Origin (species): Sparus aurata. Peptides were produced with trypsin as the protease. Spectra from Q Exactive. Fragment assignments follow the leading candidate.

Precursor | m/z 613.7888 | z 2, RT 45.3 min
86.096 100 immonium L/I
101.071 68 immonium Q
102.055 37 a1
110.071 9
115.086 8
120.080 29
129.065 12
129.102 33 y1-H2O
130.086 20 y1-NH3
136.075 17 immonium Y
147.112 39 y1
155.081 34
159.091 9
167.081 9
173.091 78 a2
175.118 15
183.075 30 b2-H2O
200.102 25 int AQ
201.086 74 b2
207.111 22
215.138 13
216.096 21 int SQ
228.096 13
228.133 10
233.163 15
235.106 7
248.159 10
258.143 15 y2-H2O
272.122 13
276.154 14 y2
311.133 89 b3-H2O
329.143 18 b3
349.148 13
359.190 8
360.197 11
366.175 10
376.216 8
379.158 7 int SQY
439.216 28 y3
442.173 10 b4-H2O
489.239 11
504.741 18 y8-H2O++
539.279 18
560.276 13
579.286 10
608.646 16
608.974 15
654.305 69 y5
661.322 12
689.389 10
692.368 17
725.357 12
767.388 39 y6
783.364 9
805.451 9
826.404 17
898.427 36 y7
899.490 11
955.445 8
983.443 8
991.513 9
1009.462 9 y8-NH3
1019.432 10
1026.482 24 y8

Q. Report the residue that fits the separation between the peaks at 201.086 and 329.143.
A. The difference is 128.057, which corresponds to glutamine (Q), residue mass 128.059.

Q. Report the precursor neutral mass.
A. 1225.563 Da, i.e. (m/z − 1.00728) × 2.

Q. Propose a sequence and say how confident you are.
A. EAQMLSQYEK
Probability correct: 0.99

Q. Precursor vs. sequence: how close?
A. The calculated m/z is 613.7897, so the error is -1.5 ppm.

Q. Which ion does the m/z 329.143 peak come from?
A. What appears at m/z 329.143 is b3, namely the first 3 residues (EAQ), charge 1+.